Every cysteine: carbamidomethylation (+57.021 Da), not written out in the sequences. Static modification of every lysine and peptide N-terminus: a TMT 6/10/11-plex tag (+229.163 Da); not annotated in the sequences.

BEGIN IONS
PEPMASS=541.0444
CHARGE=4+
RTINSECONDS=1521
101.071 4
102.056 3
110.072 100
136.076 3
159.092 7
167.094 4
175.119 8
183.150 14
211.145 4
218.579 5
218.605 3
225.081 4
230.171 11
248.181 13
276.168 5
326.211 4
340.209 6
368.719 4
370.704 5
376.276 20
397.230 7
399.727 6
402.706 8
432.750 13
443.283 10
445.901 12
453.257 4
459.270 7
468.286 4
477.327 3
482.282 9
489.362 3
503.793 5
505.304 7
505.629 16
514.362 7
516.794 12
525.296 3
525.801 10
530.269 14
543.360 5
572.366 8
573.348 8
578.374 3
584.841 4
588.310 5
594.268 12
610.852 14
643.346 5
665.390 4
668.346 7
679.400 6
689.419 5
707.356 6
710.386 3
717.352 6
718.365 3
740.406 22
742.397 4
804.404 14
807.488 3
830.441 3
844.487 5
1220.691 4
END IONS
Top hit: VNVHGGAVSLGHPIGM[+15.9949]SGAR [almost certain, 99%]
Modified residues: oxidation on M16; Explained intensity: 57%; Bonds covered: 12 of 19; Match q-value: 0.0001; Measured neutral mass: 2160.148 Da
Explained peaks: y1 at 175.119, y6 at 594.268, y7 at 707.356, y8 at 804.404, y8²⁺ at 402.706, b2 at 443.283, b4²⁺ at 340.209, b5²⁺ at 368.719, b6²⁺ at 397.230, b7²⁺ at 432.750, b8²⁺ at 482.282, b9²⁺ at 525.801, b11 at 1220.691, b11²⁺ at 610.852, b12³⁺ at 453.257, y6-CH4SO at 530.269, y8-CH4SO at 740.406, y8-CH4SO²⁺ at 370.704, b9-H2O²⁺ at 516.794, PI-CO internal at 183.150, PI internal at 211.145, immonium H at 110.072, intact tag at 230.171

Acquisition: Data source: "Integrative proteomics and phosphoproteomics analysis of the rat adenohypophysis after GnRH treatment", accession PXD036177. Organism: Rattus norvegicus. Recorded for this sample: material: adenohypophysis; multiplexed conditions: negative control and GnRH (gonadorelin) treated. The protein sample was treated with trypsin for digestion. The fragmentation method was HCD, and the measurements were made on Q Exactive HF.